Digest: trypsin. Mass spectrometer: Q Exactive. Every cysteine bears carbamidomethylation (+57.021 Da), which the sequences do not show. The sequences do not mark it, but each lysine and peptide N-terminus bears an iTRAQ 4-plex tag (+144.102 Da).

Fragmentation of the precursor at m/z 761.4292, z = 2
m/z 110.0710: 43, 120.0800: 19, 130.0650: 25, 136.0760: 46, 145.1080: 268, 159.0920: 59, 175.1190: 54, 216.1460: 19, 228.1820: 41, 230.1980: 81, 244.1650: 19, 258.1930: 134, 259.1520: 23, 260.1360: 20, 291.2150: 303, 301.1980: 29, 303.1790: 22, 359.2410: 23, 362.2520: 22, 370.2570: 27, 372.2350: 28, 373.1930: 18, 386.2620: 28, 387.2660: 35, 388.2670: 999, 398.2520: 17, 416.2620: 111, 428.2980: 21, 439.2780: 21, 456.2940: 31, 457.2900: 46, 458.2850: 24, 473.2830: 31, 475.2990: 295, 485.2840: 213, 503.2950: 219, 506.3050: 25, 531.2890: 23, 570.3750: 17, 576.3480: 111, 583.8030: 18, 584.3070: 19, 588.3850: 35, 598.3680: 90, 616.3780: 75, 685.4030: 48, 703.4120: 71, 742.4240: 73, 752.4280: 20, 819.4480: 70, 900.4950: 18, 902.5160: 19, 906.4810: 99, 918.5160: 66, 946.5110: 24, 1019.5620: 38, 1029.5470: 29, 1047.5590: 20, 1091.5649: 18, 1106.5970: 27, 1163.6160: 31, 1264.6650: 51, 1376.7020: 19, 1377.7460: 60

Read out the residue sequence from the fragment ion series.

Given a precursor m/z of 761.4292 and a charge of 2+, the neutral mass equals 1520.844 Da.

Take water plus a proton (19.018) as the start and read the y series from the C-terminus:
y1 291.2150: +272.1972 = K(+144.10)
y2 388.2670: +97.0520 = P
y3 475.2990: +87.0320 = S
y4 576.3480: +101.0490 = T
y6 819.4480: +243.1000 = a gap consistent with D + Q, or E + N, or G + W
y7 906.4810: +87.0330 = S
y8 1019.5620: +113.0810 = L/I
y9 1106.5970: +87.0350 = S
y10 1163.6160: +57.0190 = G
y11 1264.6650: +101.0490 = T
Going from the last y ion to the whole peptide (MH+): 257.19 = L/I with the terminal +144.10

From the N-terminus, the b series, with one proton (1.007) as its origin:
b1 258.1930: +257.1857 = L/I with the terminal +144.10
b2 359.2410: +101.0480 = T
b3 416.2620: +57.0210 = G
b4 503.2950: +87.0330 = S
b5 616.3780: +113.0830 = L/I
b6 703.4120: +87.0340 = S
b8 946.5110: +243.0990 = a gap consistent with D + Q, or E + N, or G + W
b9 1047.5590: +101.0480 = T
Beyond the last b ion, up to the whole peptide (MH+, less water): 456.28 = a gap (residues unknown)

Combined: LTGSLS[gap 243.0990]TSPK. These steps give only the mass of each gap. Any L could be I.

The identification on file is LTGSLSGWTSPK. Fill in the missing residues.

The gap of 243.0990 is GW, calculated 243.101.
Calculated mass 1520.844 Da; observed 1520.844 Da.

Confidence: very high
Explained peaks:
* 145.1080 = intact tag
* 159.0920 = immonium W
* 230.1980 = a(1)
* 258.1930 = b(1)
* 291.2150 = y(1)
* 359.2410 = b(2)
* 370.2570 = y(2)-H2O
* 388.2670 = y(2)
* 398.2520 = b(3)-H2O
* 416.2620 = b(3)
* 457.2900 = y(3)-H2O
* 475.2990 = y(3)
* 485.2840 = b(4)-H2O
* 503.2950 = b(4)
* 576.3480 = y(4)
* 588.3850 = a(5)
* 598.3680 = b(5)-H2O
* 616.3780 = b(5)
* 685.4030 = b(6)-H2O
* 703.4120 = b(6)
* 742.4240 = b(7)-H2O
* 752.4280 = parent-H2O^2+
* 819.4480 = y(6)
* 906.4810 = y(7)
* 918.5160 = a(8)
* 946.5110 = b(8)
* 1019.5620 = y(8)
* 1029.5470 = b(9)-H2O
* 1047.5590 = b(9)
* 1106.5970 = y(9)
* 1163.6160 = y(10)
* 1264.6650 = y(11)